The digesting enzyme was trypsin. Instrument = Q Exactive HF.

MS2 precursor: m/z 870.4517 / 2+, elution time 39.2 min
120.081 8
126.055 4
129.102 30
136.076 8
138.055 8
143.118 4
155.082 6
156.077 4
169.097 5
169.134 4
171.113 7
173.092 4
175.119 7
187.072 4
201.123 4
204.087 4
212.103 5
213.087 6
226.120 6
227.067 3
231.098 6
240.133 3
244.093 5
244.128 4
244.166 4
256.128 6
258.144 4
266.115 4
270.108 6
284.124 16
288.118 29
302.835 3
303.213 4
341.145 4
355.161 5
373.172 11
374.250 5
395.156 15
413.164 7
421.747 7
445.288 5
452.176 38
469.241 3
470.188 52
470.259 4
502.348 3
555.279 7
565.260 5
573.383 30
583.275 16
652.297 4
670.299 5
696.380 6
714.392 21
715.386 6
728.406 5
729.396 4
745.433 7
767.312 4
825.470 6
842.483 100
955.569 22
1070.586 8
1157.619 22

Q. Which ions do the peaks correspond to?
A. 303.213 = y2 +RK; 374.250 = y3 +A; 502.348 = y4 +K; 573.383 = y5 +A; 745.433 = y7 +GD; 842.483 = y8 +P; 421.747 = y8^2+; 955.569 = y9 +I; 1070.586 = y10 +D; 1157.619 = y11 +S; 284.124 = b3 +[Gln->pyro-Glu]-QAT; 413.164 = b4 +E; 470.188 = b5 +G; 583.275 = b6 +L; 670.299 = b7 +S; 129.102 = y1-18; 728.406 = y7-17; 825.470 = y8-17; 266.115 = b3-18; 395.156 = b4-18; 452.176 = b5-18; 565.260 = b6-18; 652.297 = b7-18; 767.312 = b8-18; 155.082 = a2; 256.128 = a3; 555.279 = a6; 143.118 = internal GL-28; 171.113 = internal GL; 173.092 = internal AT; 187.072 = internal EG; 201.123 = internal LS; 213.087 = internal TE-18; 231.098 = internal TE; 240.133 = internal GLS-18; 244.093 = internal GDA; 258.144 = internal GLS; 270.108 = internal PGD; 288.118 = internal TEG; 341.145 = internal PGDA; 373.172 = internal GLSD; 469.241 = internal PGDAK

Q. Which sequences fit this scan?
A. [Gln->pyro-Glu]-QATEGLSDIPGDAKARK 0.99

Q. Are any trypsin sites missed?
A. The enzyme failed to cut after K14 and R16, giving a count of 2.

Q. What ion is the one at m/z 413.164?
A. m/z 413.164 is labelled b4, which refers to the first 4 residues (QATE), charge 1+.